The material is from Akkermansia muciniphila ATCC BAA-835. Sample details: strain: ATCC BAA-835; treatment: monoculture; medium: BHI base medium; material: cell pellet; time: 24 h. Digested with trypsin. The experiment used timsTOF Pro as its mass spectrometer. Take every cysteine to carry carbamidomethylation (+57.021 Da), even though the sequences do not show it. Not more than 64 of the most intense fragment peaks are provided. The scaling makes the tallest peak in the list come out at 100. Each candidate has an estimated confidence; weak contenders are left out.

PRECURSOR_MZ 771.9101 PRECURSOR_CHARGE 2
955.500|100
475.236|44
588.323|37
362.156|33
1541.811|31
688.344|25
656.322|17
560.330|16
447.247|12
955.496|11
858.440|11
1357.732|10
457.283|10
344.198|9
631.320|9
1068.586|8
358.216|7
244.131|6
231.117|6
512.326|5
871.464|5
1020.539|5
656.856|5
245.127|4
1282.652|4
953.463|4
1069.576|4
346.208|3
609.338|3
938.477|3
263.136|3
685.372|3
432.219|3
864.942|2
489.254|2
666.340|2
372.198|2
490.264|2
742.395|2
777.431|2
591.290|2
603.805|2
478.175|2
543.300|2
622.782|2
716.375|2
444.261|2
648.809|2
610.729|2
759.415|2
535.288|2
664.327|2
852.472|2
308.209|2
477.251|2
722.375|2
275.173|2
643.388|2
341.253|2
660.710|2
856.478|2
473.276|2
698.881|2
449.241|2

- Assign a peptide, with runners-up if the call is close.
  * MVMLLPGIGPGMAQK (99%)

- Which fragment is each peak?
  231.117  b_2
275.173  y_2
344.198  int VML
346.208  y_3
358.216  int MLL
362.156  b_3
447.247  a_4
457.283  int VMLL
475.236  b_4
477.251  y_4
560.330  a_5
588.323  b_5
631.320  y_6
656.856  y_13 2+
685.372  b_6
688.344  y_7
742.395  b_7
858.440  y_9
938.477  y_10-NH3
955.500  y_10
1068.586  y_11

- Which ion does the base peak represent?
  The signal at m/z 955.500 corresponds to y_10, namely the last 10 residues (PGIGPGMAQK), charge 1+.